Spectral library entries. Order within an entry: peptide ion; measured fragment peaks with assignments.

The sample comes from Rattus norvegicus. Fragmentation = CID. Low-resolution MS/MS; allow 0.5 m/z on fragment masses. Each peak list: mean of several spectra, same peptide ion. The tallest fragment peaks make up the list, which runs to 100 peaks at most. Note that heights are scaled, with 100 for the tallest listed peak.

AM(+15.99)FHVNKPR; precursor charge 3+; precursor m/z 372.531
	138.0	11
	155.0	3
	201.9	5
	219.0	3 = b2
	257.8	3 = y4++
	272.3	5 = y2
	285.1	2
	307.4	5 = y5++
	327.6	1
	339.7	5
	345.5	3
	346.2	1
	349.0	6
	349.8	1
	351.5	76
	358.7	3 = b6++
	361.1	2
	366.7	3
	367.1	1
	400.3	2 = y3
	440.7	3
	441.5	1
	449.5	100 = y7++
	450.5	9
	491.1	3
	503.2	3 = b4
	514.3	6 = y4
	515.4	2 = y4 M+1
	523.0	25 = y8++
	523.9	3
	613.4	3 = y5
	614.4	1 = y5 M+1
Probability correct: 0.99

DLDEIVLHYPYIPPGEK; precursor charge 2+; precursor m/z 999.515
	381.2	5
	399.2	17
	400.3	3
	430.3	6 = y4
	440.2	3
	509.3	30 = y5-H2O
	510.4	7 = y5-H2O M+1
	527.3	76 = y5
	528.4	17 = y5 M+1
	586.2	4 = b5
	640.4	7 = y6
	641.3	3 = y6 M+1
	685.4	8 = b6
	763.6	5
	764.2	3
	787.4	4
	798.3	6 = b7
	819.6	4
	822.4	4
	828.2	13 = y14++
	833.0	4
	840.5	5
	870.4	4
	883.4	6 = y8-NH3
	885.6	5
	886.6	5
	890.3	3
	898.1	11
	900.5	33 = y8
	901.4	16 = y8 M+1
	902.5	4
	907.6	5
	914.7	3
	917.3	4
	933.1	3
	935.4	27 = b8
	936.4	13 = b8 M+1
	937.6	3
	942.3	10
	943.1	5
	945.8	4
	946.5	9
	947.5	3
	950.1	5
	950.7	4
	956.6	3
	957.5	3
	959.9	5
	963.5	10
	964.2	30
	968.8	4
	971.6	4
	972.7	11
	973.7	8
	976.7	3
	977.5	10
	979.2	6
	979.9	5
	981.3	11
	982.1	18
	983.3	6
	984.3	6
	984.6	5
	985.5	4
	986.4	4
	987.3	4
	989.2	3
	1063.5	28 = y9
	1064.5	17 = y9 M+1
	1065.5	5
	1070.7	4
	1080.6	3
	1098.5	50 = b9
	1099.5	28 = b9 M+1
	1100.4	6
	1129.5	3
	1161.4	4
	1168.8	3
	1200.5	28 = y10
	1201.6	18 = y10 M+1
	1202.4	5
	1263.1	3
	1313.6	17 = y11
	1314.6	12 = y11 M+1
	1315.6	4
	1332.8	5
	1333.9	3
	1352.3	3
	1356.4	3
	1358.6	7 = b11
	1359.6	6 = b11 M+1
	1412.7	9 = y12
	1413.6	6 = y12 M+1
	1443.6	5
	1444.7	5
	1454.6	4
	1471.6	100 = b12
	1472.6	74 = b12 M+1
	1473.6	24
	1568.8	3 = b13
Probability correct: 0.99

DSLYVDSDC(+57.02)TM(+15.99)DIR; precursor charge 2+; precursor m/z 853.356
	288.3	9 = y2
	298.2	6 = b3-H2O
	316.0	6 = b3
	378.2	4
	403.3	7 = y3
	451.2	5 = a4
	461.0	4
	479.2	14 = b4
	550.3	10 = y4 or a5
	560.2	8 = b5-H2O
	578.2	21 = b5
	579.2	5 = b5 M+1
	609.0	3
	614.1	4
	651.4	14 = y5
	652.3	4 = y5 M+1
	659.0	6
	687.1	6
	693.3	10 = b6
	695.9	33 = y11++
	737.3	5
	743.3	4
	745.5	4
	752.5	15 = y12++
	755.2	4
	762.5	4
	768.1	4
	775.1	4
	780.2	9 = b7
	781.5	5
	787.1	5
	788.2	5
	789.7	6
	790.6	4
	794.3	5 = y6-NH3
	795.1	5
	796.1	4
	799.0	18
	800.4	10
	801.3	9
	802.5	6
	803.5	7
	804.6	5
	805.2	6
	808.6	5
	809.3	22
	810.4	10
	811.4	25 = y6
	812.3	10 = y6 M+1
	814.3	5
	815.3	4
	816.2	4
	817.1	11
	818.2	8
	820.5	10
	821.2	14
	822.0	11
	823.2	6
	825.2	8
	826.5	8
	830.2	6
	831.0	11
	831.8	12
	834.3	20
	835.3	53
	836.4	26
	837.2	7
	838.6	4
	840.5	10
	841.4	5
	843.3	9
	844.1	9
	881.4	8
	895.3	6 = b8
	926.4	22 = y7
	927.4	6 = y7 M+1
	1013.3	38 = y8
	1014.4	13 = y8 M+1
	1055.4	7 = b9
	1068.4	11
	1069.5	8
	1110.4	12 = y9-H2O
	1111.3	5
	1128.4	100 = y9
	1129.4	35 = y9 M+1
	1156.4	6 = b10
	1174.6	4
	1209.5	7 = y10-H2O
	1227.4	53 = y10
	1228.4	20 = y10 M+1
	1285.4	4 = b11-H2O
	1303.4	6 = b11
	1390.5	9 = y11
	1391.6	6 = y11 M+1
	1418.3	10 = b12
	1419.3	6 = b12 M+1
	1513.4	9
	1514.5	6
	1531.3	28
	1532.4	16
Probability correct: 0.99

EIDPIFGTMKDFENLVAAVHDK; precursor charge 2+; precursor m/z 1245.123
	399.2	2 = y3
	498.3	3 = y4
	569.4	3 = y5
	640.4	5 = y6
	641.4	1 = y6 M+1
	739.5	2 = y7
	852.4	1
	867.4	1
	873.5	1
	888.2	2
	890.4	1
	936.1	2
	952.7	1
	961.7	4 = y17++
	962.2	2
	966.5	4 = y9
	967.6	2 = y9 M+1
	984.9	1
	986.1	1
	987.6	1
	993.7	9
	994.6	2
	1002.7	3
	1003.6	1
	1004.5	1
	1037.3	1
	1048.7	2
	1049.5	1
	1057.8	17 = y19-H2O++
	1058.6	4
	1066.8	100 = y19++
	1067.6	62
	1068.3	1
	1095.5	2
	1096.5	2
	1105.8	2
	1106.5	1
	1114.7	3
	1115.3	3
	1124.3	3 = y20++
	1135.4	1
	1154.4	1
	1163.3	14 = b21-H2O++
	1164.1	5
	1166.4	2
	1172.3	18
	1173.2	4
	1180.9	4
	1181.7	3
	1191.4	2
	1191.9	3
	1204.9	1
	1206.5	2
	1209.2	2
	1209.7	2
	1210.9	1
	1213.5	2
	1214.5	1
	1217.9	7
	1218.8	3
	1223.5	3
	1224.1	2
	1225.4	2
	1226.9	13
	1227.8	18
	1228.7	4
	1229.6	3
	1230.7	1
	1339.6	1
	1357.6	7 = y12
	1358.6	4 = y12 M+1
	1376.6	1
	1394.7	1
	1485.6	3 = y13
	1486.7	2 = y13 M+1
	1492.6	2
	1493.7	1
	1505.6	1
	1506.7	1
	1523.6	2
	1524.7	1
	1563.6	1
	1564.7	1
	1616.8	2 = y14
	1617.6	2
	1634.7	1
	1635.8	1
	1717.8	2
	1733.7	3 = b15-NH3
	1734.7	2 = b15-NH3 M+1
	1774.7	4 = y16
	1775.8	3 = y16 M+1
	1776.8	1
	1849.8	2
	1850.8	2
	1920.7	1
	1921.8	3 = y17
	1922.8	2 = y17 M+1
	1991.9	1
	1992.9	1
Probability correct: 0.99

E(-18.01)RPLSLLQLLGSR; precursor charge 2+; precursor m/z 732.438
	240.1	7
	251.2	2 = b2-NH3
	268.1	34 = b2
	269.1	5
	302.1	3
	319.2	6 = y3
	320.3	3
	348.2	5 = b3-NH3
	415.4	3
	432.3	8 = y4
	433.4	3 = y4 M+1
	478.3	2 = b4
	488.3	3
	530.4	3
	545.4	9 = y5
	546.4	3 = y5 M+1
	547.4	3
	548.3	2
	565.5	3 = b5
	590.2	3
	599.1	3
	603.4	3
	634.8	3
	635.6	3
	643.3	9
	644.4	4
	655.5	2 = y6-H2O
	656.4	4 = y6-NH3
	657.6	3
	659.8	2
	661.7	3
	665.1	5
	673.5	13 = y6
	674.5	6 = y6 M+1
	675.4	2
	676.3	7
	678.7	11
	679.4	5
	680.4	5
	686.5	3
	688.0	3
	693.8	8
	694.7	3
	695.6	3
	696.6	6
	697.5	5
	699.3	2
	701.6	3
	702.2	3
	705.4	4
	707.4	3
	708.8	12
	709.8	4
	710.6	9
	711.9	10
	713.5	6
	714.5	16
	715.3	12
	716.5	5
	717.7	16
	718.5	8
	719.3	6
	720.7	5
	722.9	9
	723.9	53 = precursor-H2O++
	724.7	10
	786.6	16 = y7
	787.6	7 = y7 M+1
	789.4	4
	791.5	7 = b7
	792.5	3 = b7 M+1
	807.4	4
	829.9	2
	899.6	10 = y8
	900.6	5 = y8 M+1
	919.6	15 = b8
	920.6	9 = b8 M+1
	921.6	3
	985.2	3
	986.6	14 = y9
	987.7	7 = y9 M+1
	1004.7	4 = a9
	1005.6	2
	1015.6	3 = b9-NH3
	1032.7	12 = b9
	1033.7	6 = b9 M+1
	1145.8	15 = b10
	1146.8	8 = b10 M+1
	1147.7	3
	1178.8	3 = y11-H2O
	1179.7	3
	1196.7	100 = y11
	1197.7	55 = y11 M+1
	1198.7	17
	1202.7	4 = b11
	1203.7	3 = b11 M+1
	1289.7	7
	1290.8	5
	1307.7	5
	1308.8	3
Probability correct: 0.99